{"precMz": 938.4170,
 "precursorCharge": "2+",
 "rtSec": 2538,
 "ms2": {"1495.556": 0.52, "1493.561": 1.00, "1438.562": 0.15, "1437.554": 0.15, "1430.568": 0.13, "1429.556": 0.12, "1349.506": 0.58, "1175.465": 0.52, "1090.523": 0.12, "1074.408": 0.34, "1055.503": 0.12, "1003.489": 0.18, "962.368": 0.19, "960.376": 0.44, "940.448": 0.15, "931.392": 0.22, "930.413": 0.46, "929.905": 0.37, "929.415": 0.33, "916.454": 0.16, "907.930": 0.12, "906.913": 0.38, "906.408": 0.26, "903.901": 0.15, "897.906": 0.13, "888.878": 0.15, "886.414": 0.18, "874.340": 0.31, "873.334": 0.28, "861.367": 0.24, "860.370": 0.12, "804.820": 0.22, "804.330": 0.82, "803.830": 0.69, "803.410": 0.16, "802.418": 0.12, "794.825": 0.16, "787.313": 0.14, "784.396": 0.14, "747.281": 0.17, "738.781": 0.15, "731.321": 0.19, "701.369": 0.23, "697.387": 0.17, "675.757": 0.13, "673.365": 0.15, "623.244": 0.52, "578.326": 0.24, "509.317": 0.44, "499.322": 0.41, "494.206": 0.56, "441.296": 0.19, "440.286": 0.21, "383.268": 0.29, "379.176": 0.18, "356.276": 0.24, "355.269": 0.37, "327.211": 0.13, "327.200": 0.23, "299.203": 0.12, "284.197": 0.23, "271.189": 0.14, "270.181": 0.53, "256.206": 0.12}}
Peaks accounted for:
379.176 y3
494.206 y4
623.244 y5
873.334 y7
960.376 y8
1074.408 y9
1175.465 y10
1349.506 y11
1493.561 y13
747.281 y13^2
803.830 y14^2
860.370 y15^2
888.878 y16^2
270.181 b3
383.268 b4
440.286 b5
701.369 b7
802.418 b8
916.454 b9
1003.489 b10
1090.523 b11
1429.556 y13-64
738.781 y13-17^2
794.825 y14-18^2
784.396 b8-18
355.269 a4
673.365 a7
906.408 precursor-64^2
929.415 precursor-18^2
929.905 precursor-17^2
284.197 internal GLI
804.330 y14^2 isotope
906.913 precursor-64^2 isotope
930.413 precursor-17^2 isotope
1430.568 y13-64 isotope
Ranking: {"VGLIGSC[Propionamide]TNSSYEDM[Oxidation]GR": 0.99}
Molecular formula: C75H122N22O30S2 | Error: +3.0 ppm | Matched intensity: 66% | Cleavages seen: 14 of 16 | Protein's organism: Homo sapiens | Observed mass: 1874.819 Da

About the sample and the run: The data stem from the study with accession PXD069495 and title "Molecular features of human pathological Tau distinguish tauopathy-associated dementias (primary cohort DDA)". Biological source: Homo sapiens. Conditions of this sample: material: cerebral cortex; clinical group: chronic traumatic encephalopathy; extract: sarkosyl-insoluble fraction. The peptides result from digestion with trypsin. Mass spectrometer used: timsTOF Pro.